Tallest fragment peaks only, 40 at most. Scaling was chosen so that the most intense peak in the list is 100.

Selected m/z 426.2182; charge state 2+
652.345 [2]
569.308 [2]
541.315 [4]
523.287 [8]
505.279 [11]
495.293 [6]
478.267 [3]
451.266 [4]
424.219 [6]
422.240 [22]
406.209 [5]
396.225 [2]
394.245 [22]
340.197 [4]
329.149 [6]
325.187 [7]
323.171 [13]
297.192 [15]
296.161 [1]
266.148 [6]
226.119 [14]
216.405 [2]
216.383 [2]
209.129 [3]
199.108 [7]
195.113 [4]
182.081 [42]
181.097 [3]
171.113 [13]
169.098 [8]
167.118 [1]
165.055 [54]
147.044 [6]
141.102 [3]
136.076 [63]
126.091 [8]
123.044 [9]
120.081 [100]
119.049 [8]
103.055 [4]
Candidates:
1) TPPAGVFY (confidence 99%)
PTMs: none; Molecular formula: C42H58N8O11; Monoisotopic mass: 850.4225 Da; Matched intensity: 71%; Backbone bonds with an ion: 5 of 7; Neutral mass: 850.422 Da
Assignments:
* 182.081 = y1
* 329.149 = y2
* 199.108 = b2
* 296.161 = b3
* 424.219 = b5
* 523.287 = b6
* 181.097 = b2-H2O
* 406.209 = b5-H2O
* 505.279 = b6-H2O
* 652.345 = b7-H2O
* 171.113 = a2
* 396.225 = a5
* 495.293 = a6
* 141.102 = internal PA-CO
* 167.118 = internal PP-CO
* 169.098 = internal PA
* 195.113 = internal PP
* 226.119 = internal PAG
* 266.148 = internal PPA
* 323.171 = internal PPAG
* 325.187 = internal PAGV
* 422.240 = internal PPAGV
* 569.308 = internal PPAGVF
* 120.081 = Imm-F
* 136.076 = Imm-Y

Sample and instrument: The enzyme used for digestion was trypsin. Measured on Q Exactive HF.